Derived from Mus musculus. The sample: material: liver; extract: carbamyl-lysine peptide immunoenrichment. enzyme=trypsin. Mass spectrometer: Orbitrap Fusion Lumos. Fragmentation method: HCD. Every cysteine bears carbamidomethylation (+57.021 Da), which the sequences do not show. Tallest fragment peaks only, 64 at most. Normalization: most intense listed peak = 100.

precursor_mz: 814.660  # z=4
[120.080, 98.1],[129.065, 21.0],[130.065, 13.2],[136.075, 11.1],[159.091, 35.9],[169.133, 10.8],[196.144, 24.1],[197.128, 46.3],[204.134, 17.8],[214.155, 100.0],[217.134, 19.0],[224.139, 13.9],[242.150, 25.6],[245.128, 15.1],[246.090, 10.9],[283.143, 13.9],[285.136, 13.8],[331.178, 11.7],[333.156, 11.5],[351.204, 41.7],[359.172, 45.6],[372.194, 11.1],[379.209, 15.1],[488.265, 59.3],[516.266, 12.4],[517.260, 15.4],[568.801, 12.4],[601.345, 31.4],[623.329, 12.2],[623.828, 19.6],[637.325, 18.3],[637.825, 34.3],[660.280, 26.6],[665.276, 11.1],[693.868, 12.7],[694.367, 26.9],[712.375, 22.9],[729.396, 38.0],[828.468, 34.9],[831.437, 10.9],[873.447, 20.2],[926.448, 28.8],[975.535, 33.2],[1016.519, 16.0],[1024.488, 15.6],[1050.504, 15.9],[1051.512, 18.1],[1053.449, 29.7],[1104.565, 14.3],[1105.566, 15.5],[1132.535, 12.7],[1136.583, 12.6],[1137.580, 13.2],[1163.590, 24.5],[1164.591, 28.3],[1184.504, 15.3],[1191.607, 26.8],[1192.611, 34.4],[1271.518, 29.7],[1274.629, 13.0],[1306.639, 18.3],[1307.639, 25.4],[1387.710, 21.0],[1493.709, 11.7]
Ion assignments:
mz,ion
120.080,immonium F
159.091,immonium W
204.134,y2
214.155,a2
217.134,internal PF-CO
224.139,b2-H2O
242.150,b2
245.128,internal PF
285.136,internal HF
333.156,internal FGQ
351.204,y3
359.172,internal PFN
372.194,b3-NH3
379.209,internal IHQ
488.265,y4
516.266,internal IHQH
568.801,b10-H2O²⁺
601.345,y5
637.325,b11-H2O²⁺
637.825,b11-NH3²⁺
660.280,internal PFNWD
693.868,b12-H2O²⁺
694.367,b12-NH3²⁺
712.375,y6-NH3
729.396,y6
828.468,y7
873.447,b15-NH3²⁺
975.535,y8
1104.565,y9
1105.566,y9+i
1136.583,b10-H2O
1137.580,b10-NH3
1191.607,y10
1192.611,y10+i
1274.629,b11-NH3
1306.639,y11
1307.639,y11+i
1387.710,b12-NH3
Candidate peptides:
  QIFGQTTIHQHIPFNWDSEFVQLHFGK via the M+1 peak: 0.60
  QIFGQTTIHQHIPFN[Deamidated]WDSEFVQLHFGK: 0.20
Either deamidation, or the instrument picked a heavier isotope.
Precursor neutral mass: 3254.611 Da (M+1 peak)